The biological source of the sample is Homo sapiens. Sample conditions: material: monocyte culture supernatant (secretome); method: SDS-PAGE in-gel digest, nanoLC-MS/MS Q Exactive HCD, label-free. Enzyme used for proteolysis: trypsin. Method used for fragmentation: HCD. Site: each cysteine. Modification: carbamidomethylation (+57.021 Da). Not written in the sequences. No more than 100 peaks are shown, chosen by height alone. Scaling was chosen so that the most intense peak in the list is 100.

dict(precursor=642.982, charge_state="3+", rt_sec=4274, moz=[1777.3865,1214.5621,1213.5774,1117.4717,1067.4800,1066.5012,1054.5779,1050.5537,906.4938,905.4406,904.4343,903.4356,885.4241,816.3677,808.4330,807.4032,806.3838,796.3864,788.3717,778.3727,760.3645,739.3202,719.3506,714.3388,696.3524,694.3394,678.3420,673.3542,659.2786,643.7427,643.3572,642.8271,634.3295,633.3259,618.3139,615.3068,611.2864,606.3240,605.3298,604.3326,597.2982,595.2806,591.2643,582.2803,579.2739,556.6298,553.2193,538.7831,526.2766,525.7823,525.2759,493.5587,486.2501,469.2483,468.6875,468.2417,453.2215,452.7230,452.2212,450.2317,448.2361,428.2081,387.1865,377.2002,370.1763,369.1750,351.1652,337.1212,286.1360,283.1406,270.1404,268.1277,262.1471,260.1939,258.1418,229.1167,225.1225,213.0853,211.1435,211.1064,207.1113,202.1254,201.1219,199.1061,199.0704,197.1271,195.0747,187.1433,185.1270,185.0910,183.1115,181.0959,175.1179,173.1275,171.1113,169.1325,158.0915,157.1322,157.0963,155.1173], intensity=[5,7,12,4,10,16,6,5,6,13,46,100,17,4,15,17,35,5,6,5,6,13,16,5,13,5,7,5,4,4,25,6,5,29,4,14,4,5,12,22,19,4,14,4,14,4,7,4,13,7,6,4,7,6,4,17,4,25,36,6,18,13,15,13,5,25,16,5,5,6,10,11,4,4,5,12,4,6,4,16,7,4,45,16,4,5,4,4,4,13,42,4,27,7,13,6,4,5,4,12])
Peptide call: (ac)-SVPTSTVFYPSDGVATEK
Posterior probability: 0.99
PTMs: acetylation on the N-terminus; Formula: C86H131N19O31; Theoretical neutral mass: 1925.9258 Da; Share of listed intensity explained: 44%; Protein match: Transketolase (TKT, P29401); Residues: 439-456; Organism: Homo sapiens
What each peak is: y9 (903.4356) | y9+i (904.4343) | a2 (201.1219) | y9²⁺ (452.2212) | y8 (806.3838) | y9²⁺+i (452.7230) | y6 (604.3326) | y4 (448.2361) | y9-H2O (885.4241) | y7 (719.3506) | b2-H2O (211.1064) | y10 (1066.5012) | internal PTST (387.1865) | y9+2i (905.4406) | b7-H2O (696.3524) | y3 (377.2002) | y11 (1213.5774) | b2 (229.1167) | internal PTS-H2O (268.1277) | internal PTSTV (486.2501) | y8-H2O (788.3717) | y2-H2O (258.1418) | internal PTS (286.1360) | a2+i (202.1254) | y9²⁺+2i (453.2215)